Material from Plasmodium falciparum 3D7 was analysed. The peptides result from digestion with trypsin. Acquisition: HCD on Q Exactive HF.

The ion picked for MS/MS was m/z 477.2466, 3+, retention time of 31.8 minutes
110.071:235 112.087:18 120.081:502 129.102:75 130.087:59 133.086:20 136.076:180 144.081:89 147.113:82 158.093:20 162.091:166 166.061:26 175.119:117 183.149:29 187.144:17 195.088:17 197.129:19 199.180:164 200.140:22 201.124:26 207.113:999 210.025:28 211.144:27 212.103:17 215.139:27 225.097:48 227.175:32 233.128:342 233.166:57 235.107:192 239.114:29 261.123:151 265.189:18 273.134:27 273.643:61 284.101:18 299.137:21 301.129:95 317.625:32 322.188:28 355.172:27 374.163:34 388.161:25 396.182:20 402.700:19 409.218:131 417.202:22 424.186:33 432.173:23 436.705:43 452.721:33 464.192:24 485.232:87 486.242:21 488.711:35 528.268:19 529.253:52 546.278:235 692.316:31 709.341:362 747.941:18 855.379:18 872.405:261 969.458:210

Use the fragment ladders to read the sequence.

Taking the precursor at m/z 477.2466 with its charge of 3+, we get a neutral mass of 1428.718 Da.

y ions in order from the C-terminus, measured from water plus a proton (19.018):
y1 175.119: +156.101 = R
y2 322.188: +147.069 = F
y3 409.218: +87.030 = S
y4 546.278: +137.060 = H
y5 709.341: +163.063 = Y
y6 872.405: +163.064 = Y
y7 969.458: +97.053 = P
From the last y ion up to MH+: 460.27 = an open gap

Together the steps give [gap 460.27]PYYHSFR, with each open stretch written as its mass.

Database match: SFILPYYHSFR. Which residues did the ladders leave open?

460.27: SFIL, 460.269 by calculation
The whole peptide comes to 1428.719 Da, against 1428.718 measured.

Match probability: 99%
Fragment ions:
207.113: a2
120.081: imm(F)
709.341: y5
233.128: internal PY-CO
872.405: y6
110.071: imm(H)
546.278: y4
969.458: y7
235.107: b2
136.076: imm(Y)
199.180: internal IL-CO
261.123: internal PY
409.218: y3
175.119: y1
301.129: internal YH
485.232: y7^2
273.643: y4^2
529.253: y4-NH3
225.097: internal HS
436.705: y6^2
424.186: internal PYY
227.175: internal IL
692.316: y5-NH3
183.149: internal LP-CO
322.188: y2
355.172: y5^2
211.144: internal LP
273.134: internal YH-CO
388.161: internal YHS
464.192: internal YYH
158.093: y1-NH3
528.268: y4-H2O
112.087: imm(R-NH3)
855.379: y6-NH3